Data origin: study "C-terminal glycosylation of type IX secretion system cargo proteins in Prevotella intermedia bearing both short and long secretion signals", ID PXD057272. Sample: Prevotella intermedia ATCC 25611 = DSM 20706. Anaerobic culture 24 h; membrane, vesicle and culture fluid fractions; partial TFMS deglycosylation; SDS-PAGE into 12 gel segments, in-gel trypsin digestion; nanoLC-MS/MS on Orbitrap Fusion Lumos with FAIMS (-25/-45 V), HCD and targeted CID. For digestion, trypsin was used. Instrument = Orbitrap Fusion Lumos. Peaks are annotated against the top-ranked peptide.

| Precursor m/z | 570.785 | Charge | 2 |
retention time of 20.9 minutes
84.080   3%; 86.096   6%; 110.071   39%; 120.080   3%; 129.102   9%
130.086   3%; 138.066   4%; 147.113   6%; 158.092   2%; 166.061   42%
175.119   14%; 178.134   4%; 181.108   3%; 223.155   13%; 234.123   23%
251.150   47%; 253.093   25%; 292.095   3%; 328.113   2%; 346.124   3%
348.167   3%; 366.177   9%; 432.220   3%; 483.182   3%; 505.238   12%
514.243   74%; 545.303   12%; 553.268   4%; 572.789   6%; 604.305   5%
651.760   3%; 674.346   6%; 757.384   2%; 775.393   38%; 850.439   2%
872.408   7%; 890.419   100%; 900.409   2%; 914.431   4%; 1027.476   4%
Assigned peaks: 175.119 y1 | 432.220 y3 | 545.303 y4 | 674.346 y5 | 775.393 y6 | 890.419 y7 | 1027.476 y8 | 514.243 y8(2+) | 251.150 b2 | 366.177 b3 | 158.092 y1-17 | 757.384 y6-18 | 872.408 y7-18 | 505.238 y8-18(2+) | 348.167 b3-18 | 223.155 a2 | 253.093 internal-HD | 328.113 internal-DTE-18 | 346.124 internal-DTE | 483.182 internal-HDTE | 86.096 imm(L/I) | 110.071 imm(H)
Likeliest peptide: IHDTELQER (99%)
Modifications: none | Elemental formula: C47H77N15O18 | Calculated mass: 1139.5571 Da | Explained intensity: 77% | Cleavages seen: 7 of 8 | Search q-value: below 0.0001 | From protein: Aspartate--tRNA ligase (aspS, A0A2D3NFK7) | Taxon: Prevotella intermedia